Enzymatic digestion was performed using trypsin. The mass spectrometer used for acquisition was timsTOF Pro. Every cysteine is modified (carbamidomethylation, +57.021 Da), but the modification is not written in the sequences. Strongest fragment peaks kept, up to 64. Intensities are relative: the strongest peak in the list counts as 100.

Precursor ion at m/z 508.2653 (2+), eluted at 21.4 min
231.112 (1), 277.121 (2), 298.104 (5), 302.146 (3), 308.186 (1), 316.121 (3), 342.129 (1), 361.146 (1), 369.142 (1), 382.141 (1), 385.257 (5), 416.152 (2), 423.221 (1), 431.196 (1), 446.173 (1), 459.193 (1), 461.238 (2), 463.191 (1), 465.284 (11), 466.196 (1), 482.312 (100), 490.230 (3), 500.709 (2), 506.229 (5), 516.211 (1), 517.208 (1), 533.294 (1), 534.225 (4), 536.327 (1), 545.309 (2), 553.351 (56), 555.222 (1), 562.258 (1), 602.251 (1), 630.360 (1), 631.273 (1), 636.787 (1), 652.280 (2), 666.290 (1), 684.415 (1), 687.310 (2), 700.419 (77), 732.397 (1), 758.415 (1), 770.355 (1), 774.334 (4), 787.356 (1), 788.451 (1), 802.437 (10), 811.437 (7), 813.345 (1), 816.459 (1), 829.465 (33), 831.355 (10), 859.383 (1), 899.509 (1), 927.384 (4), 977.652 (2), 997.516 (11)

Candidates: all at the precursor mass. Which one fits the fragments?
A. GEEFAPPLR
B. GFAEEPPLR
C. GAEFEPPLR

A, that is, GEEFAPPLR. Count the b and y ions that match: 8 for A, 5 for B and 5 for C.

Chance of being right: 0.99
Peak labels:
y4	482.312
y6	700.419
y5	553.351
y7	829.465
y4-NH3	465.284
b3-H2O	298.104
a5	506.229
y3	385.257
b5	534.225
b3	316.121
internal-EF	277.121
y5-NH3	536.327
b4	463.191
b6	631.273
b5-H2O	516.211